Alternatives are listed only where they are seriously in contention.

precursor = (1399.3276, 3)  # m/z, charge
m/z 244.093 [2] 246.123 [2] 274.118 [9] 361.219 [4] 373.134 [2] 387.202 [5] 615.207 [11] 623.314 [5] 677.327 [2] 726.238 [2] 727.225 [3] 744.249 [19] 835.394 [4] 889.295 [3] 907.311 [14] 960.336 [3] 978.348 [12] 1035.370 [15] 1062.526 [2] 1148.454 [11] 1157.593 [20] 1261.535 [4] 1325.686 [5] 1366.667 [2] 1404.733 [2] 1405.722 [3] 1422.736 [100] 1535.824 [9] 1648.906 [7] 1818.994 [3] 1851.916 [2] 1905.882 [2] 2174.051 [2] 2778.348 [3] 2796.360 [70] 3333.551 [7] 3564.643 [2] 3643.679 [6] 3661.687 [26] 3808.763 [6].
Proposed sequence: SWIFPSGSPSSGEAEHLMTEVDKNKDNFLTVDEIMER
Posterior probability: 60%
Also possible: anything else [40%]
Peaks accounted for: 246.123 [a2] | 274.118 [b2] | 387.202 [b3] | 677.327 [y5] | 1366.667 [y11] | 1851.916 [y15]

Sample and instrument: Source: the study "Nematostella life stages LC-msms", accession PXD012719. The sample comes from Nematostella vectensis. The digestion used trypsin. The spectra were recorded on Q Exactive. The peak lists were processed by MaxQuant, which moves fragments of known charge to their 1+ m/z.